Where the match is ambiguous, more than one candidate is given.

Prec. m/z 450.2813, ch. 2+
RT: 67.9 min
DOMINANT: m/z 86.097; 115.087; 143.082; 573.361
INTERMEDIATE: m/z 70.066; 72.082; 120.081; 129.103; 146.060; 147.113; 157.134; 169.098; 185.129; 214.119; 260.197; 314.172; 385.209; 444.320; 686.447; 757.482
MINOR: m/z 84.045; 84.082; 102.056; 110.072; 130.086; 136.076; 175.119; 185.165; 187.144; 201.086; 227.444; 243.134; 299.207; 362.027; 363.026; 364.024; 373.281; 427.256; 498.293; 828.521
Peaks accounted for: 115.087 [a2] | 143.082 [b2] | 86.097 [Imm-L/I] | 573.361 [y5] | 757.482 [y7] | 157.134 [int AI-CO] | 214.119 [b3] | 314.172 [int AIE] | 385.209 [int AAIE] | 686.447 [y6] | 185.129 [int AI] | 260.197 [y2] | 147.113 [y1] | 444.320 [y4] | 129.103 [y1-H2O] | 427.256 [int IEAL] | 84.082 [Imm-K-NH3] | 828.521 [y8] | 130.086 [y1-NH3] | 373.281 [y3] | 201.086 [int EA] | 84.045 [Imm-E-H2O] | 102.056 [Imm-E] | 243.134 [int IE]
Call: AAAIEALLK
Reliability: 0.99
Modifications: none
Elemental formula: C41H74N10O12
Calculated mass: 898.5488 Da
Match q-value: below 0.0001
From protein: Phosphoribosylformylglycinamidine cyclo-ligase (purM, A1B8Z8)
Residues: 315-323
Species: Paracoccus denitrificans
Order not fixed by the main ion series: none

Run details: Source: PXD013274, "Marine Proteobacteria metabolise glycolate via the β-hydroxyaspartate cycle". Sample origin: Paracoccus denitrificans PD1222. The study asks how marine Proteobacteria assimilate glyoxylate derived from glycolate, and proposes the β-hydroxyaspartate cycle. The proteome of Paracoccus denitrificans grown on glycolate was compared with growth on succinate, with four replicate cultures per carbon source. Experimental condition: strain: PD1222; material: cells; time: mid-exponential phase; extract: SDS lysate, tryptic peptides (SP3). enzyme=trypsin. Spectra from Q Exactive.